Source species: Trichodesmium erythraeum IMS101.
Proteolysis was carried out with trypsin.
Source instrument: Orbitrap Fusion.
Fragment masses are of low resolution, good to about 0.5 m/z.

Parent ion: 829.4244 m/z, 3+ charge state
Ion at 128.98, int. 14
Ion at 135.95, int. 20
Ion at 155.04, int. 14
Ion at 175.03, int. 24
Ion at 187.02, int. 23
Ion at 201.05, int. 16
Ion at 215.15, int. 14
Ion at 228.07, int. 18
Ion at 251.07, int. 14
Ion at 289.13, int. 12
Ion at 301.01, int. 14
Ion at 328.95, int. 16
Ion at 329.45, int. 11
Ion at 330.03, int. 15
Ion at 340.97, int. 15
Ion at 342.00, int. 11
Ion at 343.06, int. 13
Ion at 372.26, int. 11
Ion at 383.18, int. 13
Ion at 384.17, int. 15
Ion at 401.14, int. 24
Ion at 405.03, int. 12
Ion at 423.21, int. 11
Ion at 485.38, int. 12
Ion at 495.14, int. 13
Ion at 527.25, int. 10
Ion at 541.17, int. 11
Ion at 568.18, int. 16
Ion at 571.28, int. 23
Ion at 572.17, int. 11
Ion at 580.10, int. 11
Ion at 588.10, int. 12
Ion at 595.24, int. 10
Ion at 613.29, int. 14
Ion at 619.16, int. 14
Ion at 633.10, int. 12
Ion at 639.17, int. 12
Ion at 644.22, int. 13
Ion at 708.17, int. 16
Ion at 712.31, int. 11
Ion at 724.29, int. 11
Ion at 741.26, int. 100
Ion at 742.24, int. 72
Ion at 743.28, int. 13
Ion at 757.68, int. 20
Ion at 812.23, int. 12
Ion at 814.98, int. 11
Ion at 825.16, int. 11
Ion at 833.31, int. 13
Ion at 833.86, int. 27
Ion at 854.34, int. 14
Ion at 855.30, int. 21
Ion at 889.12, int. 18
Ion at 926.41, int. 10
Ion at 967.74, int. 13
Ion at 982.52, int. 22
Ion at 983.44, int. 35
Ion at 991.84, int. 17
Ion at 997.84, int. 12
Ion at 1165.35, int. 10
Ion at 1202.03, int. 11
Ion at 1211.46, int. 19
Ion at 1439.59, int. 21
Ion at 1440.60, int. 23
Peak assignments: 175.03 = y1 | 401.14 = y3 | 201.05 = y3^2+ | 644.22 = y5 | 741.26 = y6 | 854.34 = y7 | 982.52 = y8 | 1439.59 = y12 | 833.86 = y14^2+ | 215.15 = b2 | 724.29 = y6-NH3 | 187.02 = a2 | 135.95 = imm(Y) | 1440.60 = y12 M+1
Interpretation: ITDYAEQLLNDLDKLPGWPER - 99%
Modified residues: none
Calculated mass: 2485.2489 Da
Mass error: +1.0 ppm
Bond coverage: 9 of 20
Protein match: Leucine--tRNA ligase (leuS, Q114V5)
Location: 196-216
Taxon: Trichodesmium erythraeum
Measured neutral mass: 2485.251 Da
Order taken from the database: I1-T2, D3-Q7, N10-D13, G17-W18, P19-E20